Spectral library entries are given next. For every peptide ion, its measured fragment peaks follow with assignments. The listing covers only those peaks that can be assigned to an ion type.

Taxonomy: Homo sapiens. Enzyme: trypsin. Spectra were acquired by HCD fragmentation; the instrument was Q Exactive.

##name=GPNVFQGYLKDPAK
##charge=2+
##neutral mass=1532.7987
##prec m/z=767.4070
101.0711 [45](immonium Q)  120.0807 [61](immonium F)  127.0864 [180](a2)  129.1021 [220](y1-H2O)  130.0860 [99](y1-NH3)  136.0754 [81](immonium Y)
141.1019 [46](internal-PA-CO)  147.1125 [249](y1)  155.0811 [132](b2)  169.0970 [72](internal-PA)  212.1028 [133](internal-PN)  218.1496 [128](y2)
241.1292 [69](a3)  242.1857 [45](internal-LK)  252.0974 [44](b3-NH3)  269.1239 [481](b3)  276.1335 [45](internal-FQ)  311.1709 [89](internal-PNV)
315.2022 [933](y3)  340.1973 [646](a4)  349.1497 [74](internal-QGY)  351.1658 [89](b4-NH3)  368.1920 [323](b4)  412.2184 [51](y4-H2O)
430.2283 [243](y4)  487.2658 [124](a5)  498.2326 [96](b5-NH3)  515.2592 [120](b5)  558.3231 [172](y5)  626.2935 [40](b6-NH3)
643.3187 [53](b6)  671.4076 [121](y6)  738.8945 [42](y13(2+))  758.8951 [65](precursor-NH3(2+))  863.4047 [56](b8)  891.4915 [648](y8)
976.4843 [38](b9)  1001.5381 [81](y9-H2O)  1002.5243 [291](y9-NH3)  1019.5503 [271](y9)  1148.6078 [39](y10-H2O)  1166.6180 [1000](y10)
1201.5946 [64](b11-H2O)  1202.5947 [69](b11-H2O+i)  1219.6083 [378](b11)  1265.6859 [154](y11)  1379.7306 [135](y12)  1387.7002 [48](b13)
Conf.: 0.99

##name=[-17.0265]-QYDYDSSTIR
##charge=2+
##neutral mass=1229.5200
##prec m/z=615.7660
101.0712 [15](immonium Q)  136.0754 [1000](immonium Y)  158.0921 [26](y1-NH3)  171.0761 [22](internal-ST-H2O)  175.1188 [223](y1)  187.1437 [22](internal-TI-CO)
189.0867 [17](internal-ST)  197.1285 [29](internal-TI-H2O)  203.0658 [23](internal-DS)  215.1387 [36](internal-TI)  247.1075 [312](a2)  251.1023 [280](internal-YD-CO)
271.1765 [36](y2-NH3)  275.1023 [205](b2)  279.0971 [120](internal-YD)  288.2027 [60](y2)  362.1340 [22](a3)  366.1289 [16](internal-YDS)
372.2213 [18](y3-NH3)  389.2501 [103](y3)  390.1290 [171](b3)  394.1238 [50](internal-DYD)  476.2818 [207](y4)  525.1976 [33](a4)
545.3022 [39](y5-H2O)  546.2850 [24](y5-NH3)  553.1914 [14](b4)  563.3135 [750](y5)  660.3297 [132](y6-H2O)  678.3398 [972](y6)
823.3931 [45](y7-H2O)  841.4031 [232](y7)  938.4186 [23](y8-H2O)  956.4302 [86](y8)
Conf.: 0.99

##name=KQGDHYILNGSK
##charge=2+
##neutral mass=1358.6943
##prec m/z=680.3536
101.0711 [28](immonium Q)  101.1076 [49](a1)  110.0714 [46](immonium H)  129.1021 [1000](y1-H2O)  130.0861 [80](y1-NH3)  147.1125 [138](y1)
234.1445 [92](y2)  239.1500 [77](b2-H2O)  240.1337 [88](b2-NH3)  257.1603 [47](b2)  291.1658 [155](y3)  310.1143 [30](internal-GDH)
365.1691 [32](b6(2+))  388.1820 [43](y4-NH3)  405.2082 [156](y4)  429.2080 [103](b4)  473.1765 [45](internal-GDHY)  518.2917 [161](y5)
563.7857 [29](b10(2+))  566.2675 [64](b5)  598.7885 [40](b11-NH3(2+))  607.3003 [132](b11(2+))  607.7941 [220](y11-NH3(2+))  614.3499 [44](y6-NH3)
616.3072 [105](y11(2+))  631.3759 [115](y6)  671.3440 [124](precursor-H2O(2+))  671.8411 [204](precursor-NH3(2+))  701.3370 [30](a6)  729.3290 [113](b6)
794.4379 [133](y7)  814.4147 [46](a7)  842.4138 [128](b7)  914.4764 [30](y8-NH3)  931.4947 [183](y8)  955.4958 [101](b8)
1069.5441 [67](b9)  1085.5271 [30](y10-H2O)  1086.5206 [53](y10-NH3)  1103.5447 [269](y10)  1126.5652 [42](b10)  1196.5665 [33](b11-NH3)
1213.5956 [73](b11)  1214.5802 [99](y11-NH3)  1231.6022 [71](y11)
Conf.: 0.99

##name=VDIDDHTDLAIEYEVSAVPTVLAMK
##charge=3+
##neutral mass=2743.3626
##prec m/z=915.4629
102.0552 [109](immonium E)  129.1019 [24](y1-H2O)  130.0861 [20](y1-NH3)  136.0755 [549](immonium Y)  147.1126 [37](y1)  181.0970 [27](internal-PT-H2O)
183.1128 [28](internal-TV-H2O)  185.1284 [37](internal-LA)  187.1076 [36](a2)  199.1076 [37](internal-PT)  201.1234 [41](internal-TV)  229.1181 [31](internal-DI)
240.1340 [37](internal-VSA-H2O)  243.1338 [82](internal-IE)  258.1447 [35](internal-VSA)  265.1181 [129](internal-EY-CO)  275.1023 [89](internal-EY-H2O)  278.1531 [45](y2)
280.1653 [54](internal-VPT-H2O)  293.1128 [342](internal-EY)  298.1759 [91](internal-VPT)  314.1705 [32](internal-AIE)  349.1901 [101](y3)  369.2134 [21](internal-AVPT)
380.2249 [30](y7(2+))  392.1812 [40](internal-YEV)  404.1446 [81](internal-EYE-H2O)  406.1969 [26](internal-IEY)  411.2595 [84](internal-PTVL)  422.1551 [93](internal-EYE)
462.2738 [135](y4)  482.2968 [125](internal-PTVLA)  535.2384 [24](internal-IEYE)  548.2502 [68](b10(2+))  561.3429 [48](y5)  604.7924 [75](b11(2+))
613.3374 [51](internal-PTVLAM)  662.3895 [23](y6)  669.3132 [188](b12(2+))  695.2990 [46](b6)  741.4327 [29](y7-H2O)  750.8434 [49](b13(2+))
759.4413 [1000](y7)  796.3447 [51](b7)  815.3661 [53](b14(2+))  858.5099 [401](y8)  893.3630 [20](b8-H2O)  911.3718 [113](b8)
929.5471 [305](y9)  1006.4458 [22](b9-H2O)  1016.5787 [644](y10)  1024.4563 [236](b9)  1067.5034 [25](a10)  1077.4836 [56](b10-H2O)
1095.4932 [693](b10)  1115.6473 [259](y11)  1190.5699 [31](b11-H2O)  1208.5774 [426](b11)  1244.6909 [89](y12)  1319.6129 [30](b12-H2O)
1337.6201 [583](b12)  1407.7568 [45](y13)  1500.6808 [88](b13)  1629.7245 [92](b14)
Conf.: 0.99